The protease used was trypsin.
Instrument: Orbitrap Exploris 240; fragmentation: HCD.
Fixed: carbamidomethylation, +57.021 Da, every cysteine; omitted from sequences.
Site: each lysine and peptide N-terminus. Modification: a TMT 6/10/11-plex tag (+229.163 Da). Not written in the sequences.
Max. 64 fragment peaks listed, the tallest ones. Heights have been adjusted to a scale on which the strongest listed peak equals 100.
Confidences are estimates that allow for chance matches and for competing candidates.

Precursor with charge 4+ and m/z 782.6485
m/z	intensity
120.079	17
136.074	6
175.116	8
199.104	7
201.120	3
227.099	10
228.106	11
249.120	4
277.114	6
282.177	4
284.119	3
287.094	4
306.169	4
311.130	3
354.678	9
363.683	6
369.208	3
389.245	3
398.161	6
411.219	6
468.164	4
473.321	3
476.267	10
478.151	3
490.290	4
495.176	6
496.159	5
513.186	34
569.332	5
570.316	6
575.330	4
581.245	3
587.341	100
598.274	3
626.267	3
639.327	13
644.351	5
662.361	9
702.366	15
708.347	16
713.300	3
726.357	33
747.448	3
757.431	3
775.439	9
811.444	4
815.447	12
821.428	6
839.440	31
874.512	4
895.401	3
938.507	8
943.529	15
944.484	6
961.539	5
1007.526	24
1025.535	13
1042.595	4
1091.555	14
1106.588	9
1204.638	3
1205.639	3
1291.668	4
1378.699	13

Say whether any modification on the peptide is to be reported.
Yes, as follows: oxidation on M1.

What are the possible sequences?
M[Oxidation]VYSLVSVPEGNDISSIFELDPTTLR 99%

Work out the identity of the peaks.
immonium F at 120.08 | immonium Y at 136.07 | y1 at 175.12 | internal PT at 199.10 | internal SL at 201.12 | internal PE at 227.10 | internal FE-CO at 249.12 | internal FE at 277.11 | internal PEG at 284.12 | internal GND at 287.09 | y3 at 389.25 | internal PEGN at 398.16 | b2 at 476.27 | y4 at 490.29 | internal PEGND at 513.19 | y5-H2O at 569.33 | y5-NH3 at 570.32 | b3-CH4SO at 575.33 | y5 at 587.34 | internal PEGNDI at 626.27 | b3 at 639.33 | b4-CH4SO at 662.36 | y6 at 702.37 | b4-H2O at 708.35 | b4 at 726.36 | b5-CH4SO at 775.44 | a5 at 811.44 | y7 at 815.45 | b5-H2O at 821.43 | b5 at 839.44 | b6-CH4SO at 874.51 | b6 at 938.51 | y8 at 944.48 | b7-CH4SO at 961.54 | b7-H2O at 1007.53 | b7 at 1025.54 | y9 at 1091.56 | b8-H2O at 1106.59 | y10 at 1204.64 | y10 iso1 at 1205.64 | y11 at 1291.67 | y12 at 1378.70